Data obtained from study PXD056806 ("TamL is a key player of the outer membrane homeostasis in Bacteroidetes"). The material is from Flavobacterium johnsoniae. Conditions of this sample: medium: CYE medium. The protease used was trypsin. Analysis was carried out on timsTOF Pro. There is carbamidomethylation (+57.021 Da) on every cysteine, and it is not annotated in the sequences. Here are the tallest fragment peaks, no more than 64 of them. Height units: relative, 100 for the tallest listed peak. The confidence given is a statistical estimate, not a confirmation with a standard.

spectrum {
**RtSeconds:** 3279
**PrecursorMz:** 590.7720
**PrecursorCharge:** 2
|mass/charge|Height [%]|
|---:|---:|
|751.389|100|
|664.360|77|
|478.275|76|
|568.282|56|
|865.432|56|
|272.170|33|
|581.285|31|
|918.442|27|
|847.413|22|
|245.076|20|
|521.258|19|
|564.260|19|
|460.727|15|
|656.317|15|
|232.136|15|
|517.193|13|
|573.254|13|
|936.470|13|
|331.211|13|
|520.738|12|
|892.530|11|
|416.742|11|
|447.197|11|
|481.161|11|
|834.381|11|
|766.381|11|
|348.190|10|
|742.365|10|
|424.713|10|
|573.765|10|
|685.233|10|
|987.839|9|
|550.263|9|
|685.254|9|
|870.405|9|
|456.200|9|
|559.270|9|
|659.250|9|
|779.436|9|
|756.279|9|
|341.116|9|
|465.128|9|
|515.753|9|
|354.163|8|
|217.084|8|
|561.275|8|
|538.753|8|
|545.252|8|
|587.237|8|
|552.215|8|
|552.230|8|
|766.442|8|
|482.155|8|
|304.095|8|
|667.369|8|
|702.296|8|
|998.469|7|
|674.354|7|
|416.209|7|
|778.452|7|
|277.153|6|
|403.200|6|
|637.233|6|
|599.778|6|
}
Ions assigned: y2 +GR = 232.136 | y3 +V = 331.211 | y4 +F = 478.275 | y5 +W = 664.360 | y6 +S = 751.389 | y7 +N = 865.432 | y8 +A = 936.470 | b2 +DE = 245.076 | b5 +ANS = 517.193 | y7-H2O = 847.413 | y7-NH3++ = 424.713 | y8-H2O = 918.442 | b6-H2O = 685.254 | a2 = 217.084
Candidate: DEANSWFVGR
Confidence: confident, 99%
Modifications: none; Molecular formula: C52H73N15O17; Intensity explained: 45%; Protein match: TonB-linked outer membrane protein, SusC/RagA family (SAMN05444388_11739, A0A1M5VFT2); Protein's organism: Flavobacterium johnsoniae; Neutral mass: 1179.529 Da; Order taken from the database: D1-E2, G9-R10